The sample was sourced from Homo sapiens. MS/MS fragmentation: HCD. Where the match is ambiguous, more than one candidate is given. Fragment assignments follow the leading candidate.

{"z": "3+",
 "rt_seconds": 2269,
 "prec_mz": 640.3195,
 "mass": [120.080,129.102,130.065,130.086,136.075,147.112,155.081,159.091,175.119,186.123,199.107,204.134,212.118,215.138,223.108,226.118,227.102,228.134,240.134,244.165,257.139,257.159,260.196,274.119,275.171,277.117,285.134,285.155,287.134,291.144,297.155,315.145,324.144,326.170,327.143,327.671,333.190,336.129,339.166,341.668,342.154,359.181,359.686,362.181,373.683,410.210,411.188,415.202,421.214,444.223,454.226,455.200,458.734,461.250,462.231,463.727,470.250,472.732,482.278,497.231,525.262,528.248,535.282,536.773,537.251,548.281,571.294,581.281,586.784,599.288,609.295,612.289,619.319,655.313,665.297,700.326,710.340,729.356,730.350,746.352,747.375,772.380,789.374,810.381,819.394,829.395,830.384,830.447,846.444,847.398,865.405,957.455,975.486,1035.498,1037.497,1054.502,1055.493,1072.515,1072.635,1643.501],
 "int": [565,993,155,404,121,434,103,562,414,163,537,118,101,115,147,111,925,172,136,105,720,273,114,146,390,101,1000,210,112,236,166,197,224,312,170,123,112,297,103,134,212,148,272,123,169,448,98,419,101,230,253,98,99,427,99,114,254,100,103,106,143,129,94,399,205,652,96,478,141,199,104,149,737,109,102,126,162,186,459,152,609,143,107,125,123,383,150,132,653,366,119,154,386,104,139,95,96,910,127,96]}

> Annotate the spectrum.
147.112: y1+ +K
275.171: y2+ +Q
461.250: y3+ +W
548.281: y4+ +S
619.319: y5+ +A
747.375: y6+ +Q
846.444: y7+ +V
975.486: y8+ +E
536.773: y9++ +P
285.134: b2+ +HF
342.154: b3+ +G
470.250: b4+ +K
599.288: b5+ +E
746.352: b6+ +F
373.683: b6++
472.732: b8++ +TP
537.251: b9++ +E
586.784: b10++ +V
129.102: y1-H2O+
130.086: y1-NH3+
257.159: y2-H2O+
444.223: y3-NH3+
730.350: y6-NH3+
324.144: b3-H2O+
581.281: b5-H2O+
291.144: b5-H2O++
829.395: b7-H2O+
830.384: b7-NH3+
415.202: b7-H2O++
463.727: b8-H2O++
1055.493: b9-H2O+
528.248: b9-H2O++
257.139: a2+
571.294: a5+
186.123: internal GK
199.107: internal TP
227.102: internal PE
228.134: internal VQ
274.119: internal SW
277.117: internal EF
287.134: internal QAS
315.145: internal WQ
326.170: internal PEV
333.190: internal FGK
454.226: internal PEVQ
462.231: internal FGKE
525.262: internal PEVQA
120.080: Imm-F
159.091: Imm-W

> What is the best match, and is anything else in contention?
HFGKEFTPEVQASWQK 99%

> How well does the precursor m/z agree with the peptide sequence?
Error in ppm: -0.4 (calculated m/z 640.3197).

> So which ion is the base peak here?
The ion at m/z 285.134 is b2+, corresponding to the first 2 residues (HF), charge 1+.

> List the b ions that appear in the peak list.
b2, b3, b4, b5, b6, b8, b9 and b10.